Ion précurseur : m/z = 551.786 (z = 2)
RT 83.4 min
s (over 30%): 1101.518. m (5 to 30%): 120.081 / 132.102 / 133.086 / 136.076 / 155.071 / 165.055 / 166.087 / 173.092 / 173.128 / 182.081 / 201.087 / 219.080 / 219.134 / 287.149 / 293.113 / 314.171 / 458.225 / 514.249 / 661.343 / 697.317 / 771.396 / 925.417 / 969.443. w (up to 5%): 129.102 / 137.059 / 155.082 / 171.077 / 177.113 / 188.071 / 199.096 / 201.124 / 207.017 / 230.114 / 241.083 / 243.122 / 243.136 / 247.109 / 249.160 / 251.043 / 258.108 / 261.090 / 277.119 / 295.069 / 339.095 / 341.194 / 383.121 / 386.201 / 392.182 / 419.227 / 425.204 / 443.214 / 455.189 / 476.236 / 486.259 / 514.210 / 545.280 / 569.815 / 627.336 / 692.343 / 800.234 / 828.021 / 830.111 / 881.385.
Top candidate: AEIEAIQESL
Match probability: 99%
Other contenders: none found
Modified residues: none
Molecular formula: C47H79N11O19
Monoisotopic mass: 1101.5554 Da
Bond coverage: 7 of 9
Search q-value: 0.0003
Protein match: Insulin-like growth factor-binding protein 4 (IGFBP4, P22692)
Location: 104-113
Organism: Homo sapiens
Peak annotations:
ion	m/z
y1	132.102
a2	173.092
b2	201.087
y2-H2O	201.124
y2	219.134
b3	314.171
b4-H2O	425.204
b4	443.214
y4-H2O	458.225
y4	476.236
a5	486.259
b5	514.249
b6	627.336
y7-H2O	771.396

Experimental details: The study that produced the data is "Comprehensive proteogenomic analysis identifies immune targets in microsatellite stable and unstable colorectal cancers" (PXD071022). Sample organism: Homo sapiens. Recorded for this sample: material: primary tumor tissue (sigmoid colon); clinical group: colon adenocarcinoma; extract: HLA class I peptides (W6/32 immunoprecipitation). Enzyme: none (no digestion step). Which instrument? Orbitrap Ascend.